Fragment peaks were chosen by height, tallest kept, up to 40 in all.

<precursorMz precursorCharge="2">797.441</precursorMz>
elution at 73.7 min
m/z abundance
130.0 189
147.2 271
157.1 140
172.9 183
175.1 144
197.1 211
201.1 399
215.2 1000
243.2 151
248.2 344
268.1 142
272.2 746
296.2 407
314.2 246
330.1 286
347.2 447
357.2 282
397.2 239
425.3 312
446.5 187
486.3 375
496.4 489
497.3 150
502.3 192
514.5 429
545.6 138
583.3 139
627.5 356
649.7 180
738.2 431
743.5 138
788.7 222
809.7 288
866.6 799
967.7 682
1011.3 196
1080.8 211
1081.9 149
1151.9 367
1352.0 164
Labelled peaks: 147.2 [y(1)]; 248.2 [y(2)]; 347.2 [y(3)]; 446.5 [y(4)]; 545.6 [y(5)]; 809.7 [y(7)]; 866.6 [y(8)]; 967.7 [y(9)]; 1080.8 [y(10)]; 1151.9 [y(11)]; 1352.0 [y(13)]; 243.2 [b(2)]; 314.2 [b(3)]; 514.5 [b(5)]; 627.5 [b(6)]; 296.2 [b(3)-H2O]; 425.3 [b(4)-H2O]; 496.4 [b(5)-H2O]; 215.2 [a(2)]; 788.7 [precursor-H2O^2]; 497.3 [b(5)-H2O isotope]; 1081.9 [y(10) isotope]
Top hit: EIAEALTGYTVVVTK
Probability: 99%
Modifications: none; Elemental formula: C72H120N16O24; Theoretical neutral mass: 1592.8661 Da; Share of listed intensity explained: 63%

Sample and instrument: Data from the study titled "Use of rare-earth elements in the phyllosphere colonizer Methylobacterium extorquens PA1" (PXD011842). The biological source of the sample is Methylorubrum extorquens PA1. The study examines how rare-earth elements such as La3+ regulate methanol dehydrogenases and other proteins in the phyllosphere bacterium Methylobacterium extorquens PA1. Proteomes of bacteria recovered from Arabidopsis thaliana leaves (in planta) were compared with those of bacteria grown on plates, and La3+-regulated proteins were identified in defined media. The sample: strain: PA1; material: bacterial cells. Digestion protease: trypsin. How were the spectra acquired? On Orbitrap Fusion, using HCD. Fragment m/z values are accurate only to about 0.5.